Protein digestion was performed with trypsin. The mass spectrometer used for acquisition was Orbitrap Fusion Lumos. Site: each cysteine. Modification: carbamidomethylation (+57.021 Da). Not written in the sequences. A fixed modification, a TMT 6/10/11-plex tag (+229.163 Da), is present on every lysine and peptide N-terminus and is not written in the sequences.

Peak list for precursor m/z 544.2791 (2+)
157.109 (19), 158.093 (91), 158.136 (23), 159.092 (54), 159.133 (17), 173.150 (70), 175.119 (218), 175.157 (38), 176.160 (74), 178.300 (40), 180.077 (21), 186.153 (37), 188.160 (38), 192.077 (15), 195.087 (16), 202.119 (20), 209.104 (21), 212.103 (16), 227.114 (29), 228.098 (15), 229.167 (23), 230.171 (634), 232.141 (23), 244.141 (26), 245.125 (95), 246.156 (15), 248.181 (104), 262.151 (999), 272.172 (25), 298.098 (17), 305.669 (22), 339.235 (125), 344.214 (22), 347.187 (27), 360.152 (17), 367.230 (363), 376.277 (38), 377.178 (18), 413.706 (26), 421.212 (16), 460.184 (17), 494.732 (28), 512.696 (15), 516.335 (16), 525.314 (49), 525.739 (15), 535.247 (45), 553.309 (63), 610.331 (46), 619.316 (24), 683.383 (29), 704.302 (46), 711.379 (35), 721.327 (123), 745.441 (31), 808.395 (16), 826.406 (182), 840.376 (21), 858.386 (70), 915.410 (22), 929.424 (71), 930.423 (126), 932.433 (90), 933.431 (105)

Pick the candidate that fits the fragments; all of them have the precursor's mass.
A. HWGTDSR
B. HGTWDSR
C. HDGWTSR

A fits best. b and y ions matched to peaks: 11 for A, 8 for B and 6 for C.

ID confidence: very high
Peak annotations:
y1 175.119
y2 262.151
y3 377.178
y5 535.247
y6 721.327
b1 367.230
b2 553.309
b3 610.331
b4 711.379
b5 826.406
b5²⁺ 413.706
y1-H2O 157.109
y1-NH3 158.093
y2-H2O 244.141
y2-NH3 245.125
y3-NH3 360.152
y6-NH3 704.302
b4-H2O²⁺ 347.187
b5-H2O 808.395
a1 339.235
a2 525.314
a4 683.383
internal WGTD 460.184
immonium W 159.092
whole tag 230.171